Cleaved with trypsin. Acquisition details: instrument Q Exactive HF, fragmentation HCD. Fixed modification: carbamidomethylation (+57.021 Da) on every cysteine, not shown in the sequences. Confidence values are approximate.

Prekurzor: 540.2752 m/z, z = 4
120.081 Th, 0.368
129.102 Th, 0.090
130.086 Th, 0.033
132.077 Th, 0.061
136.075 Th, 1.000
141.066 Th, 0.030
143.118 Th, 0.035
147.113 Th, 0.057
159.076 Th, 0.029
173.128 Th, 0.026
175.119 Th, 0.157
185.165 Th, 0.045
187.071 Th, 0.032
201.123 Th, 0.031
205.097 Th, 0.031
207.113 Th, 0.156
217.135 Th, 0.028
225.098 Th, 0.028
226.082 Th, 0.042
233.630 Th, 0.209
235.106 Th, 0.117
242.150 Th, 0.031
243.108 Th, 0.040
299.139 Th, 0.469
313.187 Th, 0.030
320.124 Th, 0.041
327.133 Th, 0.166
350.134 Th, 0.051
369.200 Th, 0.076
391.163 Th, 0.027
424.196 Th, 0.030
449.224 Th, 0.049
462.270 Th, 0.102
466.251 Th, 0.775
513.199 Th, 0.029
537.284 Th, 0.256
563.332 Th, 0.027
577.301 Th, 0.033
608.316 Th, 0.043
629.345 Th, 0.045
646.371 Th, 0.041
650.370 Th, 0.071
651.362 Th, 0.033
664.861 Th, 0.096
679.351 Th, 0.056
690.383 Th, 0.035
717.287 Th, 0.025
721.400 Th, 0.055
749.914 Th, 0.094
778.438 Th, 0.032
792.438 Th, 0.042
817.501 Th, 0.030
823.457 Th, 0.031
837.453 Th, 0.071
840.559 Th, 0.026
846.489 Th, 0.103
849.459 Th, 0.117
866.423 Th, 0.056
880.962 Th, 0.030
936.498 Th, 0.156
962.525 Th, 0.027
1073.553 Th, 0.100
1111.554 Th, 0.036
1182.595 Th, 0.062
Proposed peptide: YYADFGLAAIHSAQLAPGHR [0.99]
Modifications: none | Chemical formula: C99H144N28O27 | Calculated monoisotopic mass: 2157.0756 Da | Error: -1.8 ppm | Share of listed intensity explained: 79% | Cleavages seen: 16 of 19 | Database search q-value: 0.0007 | Observed mass: 2157.072 Da
Fragment ions: 136.075 = Imm-Y, 466.251 = y4, 299.139 = a2, 120.081 = Imm-F, 537.284 = y5, 233.630 = y4²⁺, 327.133 = b2, 175.119 = y1, 207.113 = int. YA-CO, 936.498 = y9, 849.459 = y8, 235.106 = int. YA, 1073.553 = y10, 664.861 = y13²⁺, 749.914 = y15²⁺, 369.200 = y3, 650.370 = y6, 721.400 = y14²⁺, 350.134 = int. YAD, 449.224 = y4-NH3, 629.345 = y12²⁺, 320.124 = int. DFG, 187.071 = int. AD, 778.438 = y7, 242.150 = int. QL, 823.457 = y16²⁺, 205.097 = int. FG, 424.196 = int. HSAQ, 880.962 = y17²⁺, 141.066 = int. SA-H2O, 313.187 = int. AQL, 513.199 = b4, 159.076 = int. SA, 225.098 = int. HS, 391.163 = int. ADFG, 717.287 = b6